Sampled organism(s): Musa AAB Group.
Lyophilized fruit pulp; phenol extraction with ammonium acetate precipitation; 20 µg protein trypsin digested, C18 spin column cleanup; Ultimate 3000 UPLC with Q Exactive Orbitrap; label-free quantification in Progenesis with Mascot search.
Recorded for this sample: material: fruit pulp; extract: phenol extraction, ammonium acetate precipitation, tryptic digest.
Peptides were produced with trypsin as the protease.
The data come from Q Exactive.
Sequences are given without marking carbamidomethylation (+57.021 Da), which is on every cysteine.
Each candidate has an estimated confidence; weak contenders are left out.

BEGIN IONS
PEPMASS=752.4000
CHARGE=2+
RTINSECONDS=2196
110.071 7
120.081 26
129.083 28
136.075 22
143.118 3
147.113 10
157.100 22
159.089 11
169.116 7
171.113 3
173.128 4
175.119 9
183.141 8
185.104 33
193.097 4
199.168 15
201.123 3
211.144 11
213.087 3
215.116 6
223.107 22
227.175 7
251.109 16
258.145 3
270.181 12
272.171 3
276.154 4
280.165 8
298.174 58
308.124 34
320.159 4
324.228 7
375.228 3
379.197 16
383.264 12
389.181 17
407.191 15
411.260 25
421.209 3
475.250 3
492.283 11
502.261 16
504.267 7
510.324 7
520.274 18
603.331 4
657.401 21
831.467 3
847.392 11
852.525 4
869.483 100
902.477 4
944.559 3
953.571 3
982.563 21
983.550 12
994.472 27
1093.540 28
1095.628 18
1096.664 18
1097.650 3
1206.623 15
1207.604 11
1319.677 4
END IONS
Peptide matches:
* SPIIVFEDVEVEK	99%
Formula: C69H110N14O23
Theoretical neutral mass: 1502.7868 Da
Intensity explained: 35%
Bonds covered: 9 of 12
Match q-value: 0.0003
Neutral mass: 1502.785 Da
Ions assigned: 120.081 -> F immonium, 147.113 -> y1, 157.100 -> a2, 258.145 -> y2-H2O, 270.181 -> a3, 276.154 -> y2, 280.165 -> b3-H2O, 298.174 -> b3, 324.228 -> PII internal, 375.228 -> y3, 383.264 -> a4, 411.260 -> b4, 504.267 -> y4, 510.324 -> b5, 603.331 -> y5, 657.401 -> b6, 847.392 -> y7, 994.472 -> y8, 1093.540 -> y9, 1206.623 -> y10
Another precursor seems to contribute: SYGVLIPDQGIALR, 2+, precursor 751.42. Ions: 175.119 -> y1, 308.124 -> b3, 407.191 -> b4, 520.274 -> b5, 869.483 -> y8, 982.563 -> y9